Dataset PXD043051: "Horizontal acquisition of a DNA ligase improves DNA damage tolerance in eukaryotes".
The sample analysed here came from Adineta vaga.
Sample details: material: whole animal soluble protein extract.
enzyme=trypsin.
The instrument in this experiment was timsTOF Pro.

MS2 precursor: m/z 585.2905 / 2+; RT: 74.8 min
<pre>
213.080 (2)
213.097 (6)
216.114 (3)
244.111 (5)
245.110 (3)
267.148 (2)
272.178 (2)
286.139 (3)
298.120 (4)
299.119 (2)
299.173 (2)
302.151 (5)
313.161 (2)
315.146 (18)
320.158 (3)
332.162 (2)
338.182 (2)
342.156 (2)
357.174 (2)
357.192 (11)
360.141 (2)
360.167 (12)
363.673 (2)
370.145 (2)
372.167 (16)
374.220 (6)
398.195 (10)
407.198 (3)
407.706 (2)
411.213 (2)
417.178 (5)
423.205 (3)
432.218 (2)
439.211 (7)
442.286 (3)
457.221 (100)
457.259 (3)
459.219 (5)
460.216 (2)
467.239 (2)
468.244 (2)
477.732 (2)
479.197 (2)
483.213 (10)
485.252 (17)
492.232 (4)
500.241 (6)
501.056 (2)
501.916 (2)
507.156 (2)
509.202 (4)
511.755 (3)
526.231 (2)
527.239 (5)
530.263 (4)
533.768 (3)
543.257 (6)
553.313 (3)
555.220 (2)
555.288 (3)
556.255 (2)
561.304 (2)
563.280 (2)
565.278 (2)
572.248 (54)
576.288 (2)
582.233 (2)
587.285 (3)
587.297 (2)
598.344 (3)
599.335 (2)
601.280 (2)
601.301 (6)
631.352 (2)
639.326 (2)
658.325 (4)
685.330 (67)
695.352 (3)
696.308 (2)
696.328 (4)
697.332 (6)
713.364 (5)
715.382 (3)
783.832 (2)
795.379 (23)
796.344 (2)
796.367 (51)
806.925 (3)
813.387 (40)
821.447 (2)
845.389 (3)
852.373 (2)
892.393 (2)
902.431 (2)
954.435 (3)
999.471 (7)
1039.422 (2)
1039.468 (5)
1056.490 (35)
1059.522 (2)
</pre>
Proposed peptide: LGWQIDPFGH
Match confidence: about even, 50%
Other contenders: IGWQIDPFGH [about even, 50%]
The I/L forms fit the peaks equally well.
Interpreted peaks (best match):
  213.10 y2+
  216.11 internal-GW-CO
  244.11 internal-GW
  302.15 internal-PFG
  315.15 internal-WQ
  342.16 y3-H2O+
  357.19 b3+
  360.17 y3+
  372.17 internal-GWQ
  398.20 y7-H2O++
  407.20 y7++
  417.18 internal-DPFG
  439.21 y4-H2O+
  457.22 y4+
  457.26 a4+
  467.24 b4-H2O+
  485.25 b4+
  500.24 y8++
  543.26 internal-WQID
  572.25 y5+
  576.29 parent-H2O++
  598.34 b5+
  685.33 y6+
  695.35 b6-H2O+
  696.33 b6-NH3+
  713.36 b6+
  795.38 y7-H2O+
  796.37 y7-NH3+
  813.39 y7+
  999.47 y8+
  1039.47 y9-NH3+
  1056.49 y9+